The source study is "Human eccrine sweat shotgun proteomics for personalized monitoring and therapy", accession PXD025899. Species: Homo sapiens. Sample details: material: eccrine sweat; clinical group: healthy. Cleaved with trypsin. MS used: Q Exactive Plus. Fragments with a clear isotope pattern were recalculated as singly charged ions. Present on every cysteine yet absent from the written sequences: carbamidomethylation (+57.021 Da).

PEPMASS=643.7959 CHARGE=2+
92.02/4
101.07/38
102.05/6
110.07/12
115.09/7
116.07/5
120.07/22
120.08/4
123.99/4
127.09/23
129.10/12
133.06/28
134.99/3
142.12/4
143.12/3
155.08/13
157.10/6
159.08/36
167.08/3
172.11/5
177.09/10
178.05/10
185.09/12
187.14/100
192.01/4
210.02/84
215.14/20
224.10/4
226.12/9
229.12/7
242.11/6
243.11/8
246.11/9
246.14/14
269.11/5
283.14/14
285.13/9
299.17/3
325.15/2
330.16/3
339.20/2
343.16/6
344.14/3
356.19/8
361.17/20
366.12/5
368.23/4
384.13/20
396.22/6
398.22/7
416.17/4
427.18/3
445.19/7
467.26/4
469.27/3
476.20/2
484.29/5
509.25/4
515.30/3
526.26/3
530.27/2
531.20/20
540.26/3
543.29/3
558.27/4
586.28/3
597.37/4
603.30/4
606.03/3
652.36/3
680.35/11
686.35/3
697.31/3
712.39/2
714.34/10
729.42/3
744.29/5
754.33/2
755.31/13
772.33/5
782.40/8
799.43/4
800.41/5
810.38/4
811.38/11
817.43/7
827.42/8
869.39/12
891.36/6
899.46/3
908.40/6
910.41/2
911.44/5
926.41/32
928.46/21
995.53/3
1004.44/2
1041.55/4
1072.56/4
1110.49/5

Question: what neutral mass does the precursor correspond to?
Take the m/z, subtract 1.00728, multiply what remains by 2, and you get 1285.577 Da.

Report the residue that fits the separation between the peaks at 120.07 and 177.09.
The match is glycine (G): gap 57.02, residue mass 57.02.

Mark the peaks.
y1 = 120.07, y2 = 177.09, y4 = 361.17, y5 = 476.20, y7 = 744.29, y8 = 891.36, y9 = 1004.44, b2 = 155.08, b3 = 283.14, b4 = 396.22, b5 = 543.29, b6 = 680.35, b7 = 811.38, b8 = 926.41, b10 = 1110.49, y1-18 = 102.05, y2-18 = 159.08, y3-18 = 246.11, y4-18 = 343.16, b5-17 = 526.26, b8-18 = 908.40, a2 = 127.09, a4 = 368.23, a5 = 515.30, internal PSG-18 = 224.10, internal PSG = 242.11, internal PQL = 339.20, internal HMD = 384.13, internal LFH = 398.22, internal FHM = 416.17, internal FHMD = 531.20, imm(Q) = 101.07, imm(H) = 110.07, imm(F) = 120.08

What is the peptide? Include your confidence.
1) GPQLFHMDPSGT (prob. 0.99)